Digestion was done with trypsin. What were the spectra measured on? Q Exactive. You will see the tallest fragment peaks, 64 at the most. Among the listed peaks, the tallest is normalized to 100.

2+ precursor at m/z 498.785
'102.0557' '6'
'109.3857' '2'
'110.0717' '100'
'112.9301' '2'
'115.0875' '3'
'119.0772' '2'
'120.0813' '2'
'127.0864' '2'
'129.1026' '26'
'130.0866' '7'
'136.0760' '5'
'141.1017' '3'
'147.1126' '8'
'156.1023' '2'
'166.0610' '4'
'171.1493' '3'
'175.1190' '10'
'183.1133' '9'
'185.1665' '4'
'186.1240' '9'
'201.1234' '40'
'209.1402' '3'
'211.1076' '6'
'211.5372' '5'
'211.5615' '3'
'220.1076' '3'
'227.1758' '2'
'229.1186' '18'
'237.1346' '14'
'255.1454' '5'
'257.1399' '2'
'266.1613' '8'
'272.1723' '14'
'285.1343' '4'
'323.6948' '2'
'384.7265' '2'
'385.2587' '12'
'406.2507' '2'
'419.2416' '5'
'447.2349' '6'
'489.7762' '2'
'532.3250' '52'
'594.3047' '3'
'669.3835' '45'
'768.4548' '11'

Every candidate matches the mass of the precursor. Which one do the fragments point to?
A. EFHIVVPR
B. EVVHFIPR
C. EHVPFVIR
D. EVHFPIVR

Answer: B
b and y ions matched: 2 for A, 8 for B, 1 for C and 4 for D.

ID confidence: almost certain
Fragment assignments: 102.0557 a1; 110.0717 imm H; 120.0813 imm F; 175.1190 y1; 201.1234 a2; 209.1402 internal-VH-CO; 211.1076 b2-H2O; 229.1186 b2; 237.1346 internal-VH; 255.1454 y2-NH3; 257.1399 internal-HF-CO; 272.1723 y2; 285.1343 internal-HF; 384.7265 y6++; 385.2587 y3; 447.2349 b4-H2O; 489.7762 parent-H2O++; 532.3250 y4; 594.3047 b5-H2O; 669.3835 y5; 768.4548 y6